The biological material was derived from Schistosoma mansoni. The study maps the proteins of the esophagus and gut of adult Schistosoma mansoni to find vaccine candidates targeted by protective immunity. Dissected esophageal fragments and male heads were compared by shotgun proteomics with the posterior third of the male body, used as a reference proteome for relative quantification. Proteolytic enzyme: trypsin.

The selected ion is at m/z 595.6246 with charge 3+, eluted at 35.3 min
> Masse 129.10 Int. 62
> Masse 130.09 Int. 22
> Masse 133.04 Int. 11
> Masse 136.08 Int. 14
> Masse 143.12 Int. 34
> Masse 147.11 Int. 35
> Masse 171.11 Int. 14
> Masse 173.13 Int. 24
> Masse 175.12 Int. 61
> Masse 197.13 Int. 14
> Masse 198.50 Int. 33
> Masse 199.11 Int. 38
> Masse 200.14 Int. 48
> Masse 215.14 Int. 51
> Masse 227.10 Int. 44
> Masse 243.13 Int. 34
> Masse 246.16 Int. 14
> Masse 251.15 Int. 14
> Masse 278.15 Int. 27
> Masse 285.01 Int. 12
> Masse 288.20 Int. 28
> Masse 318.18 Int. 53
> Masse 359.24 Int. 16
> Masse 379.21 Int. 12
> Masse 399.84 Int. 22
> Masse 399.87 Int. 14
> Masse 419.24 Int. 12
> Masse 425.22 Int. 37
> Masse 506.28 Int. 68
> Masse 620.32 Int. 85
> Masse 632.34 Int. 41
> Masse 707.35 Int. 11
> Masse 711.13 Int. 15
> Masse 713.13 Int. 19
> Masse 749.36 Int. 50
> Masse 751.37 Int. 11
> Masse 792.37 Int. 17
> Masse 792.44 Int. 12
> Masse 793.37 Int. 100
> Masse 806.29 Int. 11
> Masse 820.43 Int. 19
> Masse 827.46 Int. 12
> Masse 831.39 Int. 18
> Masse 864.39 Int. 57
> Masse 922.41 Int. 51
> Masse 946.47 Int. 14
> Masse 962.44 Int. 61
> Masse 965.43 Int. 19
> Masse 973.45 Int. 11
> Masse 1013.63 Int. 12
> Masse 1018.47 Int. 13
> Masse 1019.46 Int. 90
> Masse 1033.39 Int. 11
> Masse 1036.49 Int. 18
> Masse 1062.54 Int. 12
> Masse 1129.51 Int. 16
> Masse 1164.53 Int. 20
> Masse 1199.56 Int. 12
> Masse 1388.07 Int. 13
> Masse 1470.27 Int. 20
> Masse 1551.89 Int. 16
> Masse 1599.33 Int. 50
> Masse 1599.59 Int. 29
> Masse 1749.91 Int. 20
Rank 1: LEQLHGAATDENSMIR
Match confidence: 99%
Calculated mass: 1783.8523 Da | Bond coverage: 10 of 15 | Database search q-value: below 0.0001 | Source protein: Protein kinase (A0A3Q0KL05) | Location: 596-611 | Organism: Schistosoma mansoni | Neutral mass: 1783.852 Da
Matched peaks:
> Masse 129.10 Int. 62 unassigned
> Masse 130.09 Int. 22 unassigned
> Masse 133.04 Int. 11 unassigned
> Masse 136.08 Int. 14 unassigned
> Masse 143.12 Int. 34 unassigned
> Masse 147.11 Int. 35 unassigned
> Masse 171.11 Int. 14 unassigned
> Masse 173.13 Int. 24 unassigned
> Masse 175.12 Int. 61 y1
> Masse 197.13 Int. 14 unassigned
> Masse 198.50 Int. 33 unassigned
> Masse 199.11 Int. 38 unassigned
> Masse 200.14 Int. 48 unassigned
> Masse 215.14 Int. 51 a2
> Masse 227.10 Int. 44 unassigned
> Masse 243.13 Int. 34 b2
> Masse 246.16 Int. 14 unassigned
> Masse 251.15 Int. 14 unassigned
> Masse 278.15 Int. 27 unassigned
> Masse 285.01 Int. 12 unassigned
> Masse 288.20 Int. 28 y2
> Masse 318.18 Int. 53 unassigned
> Masse 359.24 Int. 16 unassigned
> Masse 379.21 Int. 12 int QLH
> Masse 399.84 Int. 22 unassigned
> Masse 399.87 Int. 14 unassigned
> Masse 419.24 Int. 12 y3
> Masse 425.22 Int. 37 unassigned
> Masse 506.28 Int. 68 y4
> Masse 620.32 Int. 85 y5
> Masse 632.34 Int. 41 unassigned
> Masse 707.35 Int. 11 unassigned
> Masse 711.13 Int. 15 unassigned
> Masse 713.13 Int. 19 unassigned
> Masse 749.36 Int. 50 y6
> Masse 751.37 Int. 11 unassigned
> Masse 792.37 Int. 17 unassigned
> Masse 792.44 Int. 12 a8
> Masse 793.37 Int. 100 unassigned
> Masse 806.29 Int. 11 unassigned
> Masse 820.43 Int. 19 b8
> Masse 827.46 Int. 12 unassigned
> Masse 831.39 Int. 18 unassigned
> Masse 864.39 Int. 57 y7
> Masse 922.41 Int. 51 unassigned
> Masse 946.47 Int. 14 unassigned
> Masse 962.44 Int. 61 unassigned
> Masse 965.43 Int. 19 y8
> Masse 973.45 Int. 11 unassigned
> Masse 1013.63 Int. 12 unassigned
> Masse 1018.47 Int. 13 y9-H2O
> Masse 1019.46 Int. 90 unassigned
> Masse 1033.39 Int. 11 unassigned
> Masse 1036.49 Int. 18 unassigned
> Masse 1062.54 Int. 12 unassigned
> Masse 1129.51 Int. 16 unassigned
> Masse 1164.53 Int. 20 y11
> Masse 1199.56 Int. 12 unassigned
> Masse 1388.07 Int. 13 unassigned
> Masse 1470.27 Int. 20 unassigned
> Masse 1551.89 Int. 16 unassigned
> Masse 1599.33 Int. 50 unassigned
> Masse 1599.59 Int. 29 unassigned
> Masse 1749.91 Int. 20 unassigned